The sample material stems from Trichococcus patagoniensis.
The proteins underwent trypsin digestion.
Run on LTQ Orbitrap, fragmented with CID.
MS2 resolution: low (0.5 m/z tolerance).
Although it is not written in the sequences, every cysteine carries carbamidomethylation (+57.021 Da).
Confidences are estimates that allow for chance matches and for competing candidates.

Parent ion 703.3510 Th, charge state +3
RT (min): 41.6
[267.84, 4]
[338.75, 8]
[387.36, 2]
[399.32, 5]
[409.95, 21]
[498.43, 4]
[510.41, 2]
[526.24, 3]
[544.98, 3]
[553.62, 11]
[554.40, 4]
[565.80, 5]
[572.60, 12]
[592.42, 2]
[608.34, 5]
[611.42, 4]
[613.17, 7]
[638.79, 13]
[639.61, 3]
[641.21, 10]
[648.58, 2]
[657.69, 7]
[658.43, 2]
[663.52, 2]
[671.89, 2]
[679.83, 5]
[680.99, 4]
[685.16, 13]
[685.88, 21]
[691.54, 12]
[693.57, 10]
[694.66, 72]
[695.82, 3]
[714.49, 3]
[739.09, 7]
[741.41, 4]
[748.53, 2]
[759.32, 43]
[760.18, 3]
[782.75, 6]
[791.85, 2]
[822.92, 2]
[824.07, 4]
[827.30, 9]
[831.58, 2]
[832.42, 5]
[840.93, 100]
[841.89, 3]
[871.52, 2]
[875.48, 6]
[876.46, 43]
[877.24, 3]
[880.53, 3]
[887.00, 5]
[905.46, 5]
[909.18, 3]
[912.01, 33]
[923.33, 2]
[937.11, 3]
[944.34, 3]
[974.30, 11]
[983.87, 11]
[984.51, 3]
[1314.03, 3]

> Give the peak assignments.
y4 526.24, y5 +S 613.17, y9++ 553.62, y11++ +GL 638.79, y13++ +LQ 759.32, y14++ +Y 840.93, y15++ +A 876.46, y16++ +A 912.01, b8 832.42, b14++ 748.53, b15++ +S 791.85, b10-H2O 984.51

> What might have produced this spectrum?
* EGVAAYLQGLSDKYSTYSR (confidence 0.99)

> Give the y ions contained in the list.
y4, y5, y9, y11, y13, y14, y15 and y16.

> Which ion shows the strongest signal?
The peak at m/z 840.93 is the ion y14++, which here means the last 14 residues (YLQGLSDKYSTYSR), charge 2+.

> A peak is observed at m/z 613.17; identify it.
m/z 613.17 represents y5, namely the last 5 residues (STYSR), charge 1+.

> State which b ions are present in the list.
b8, b14 and b15.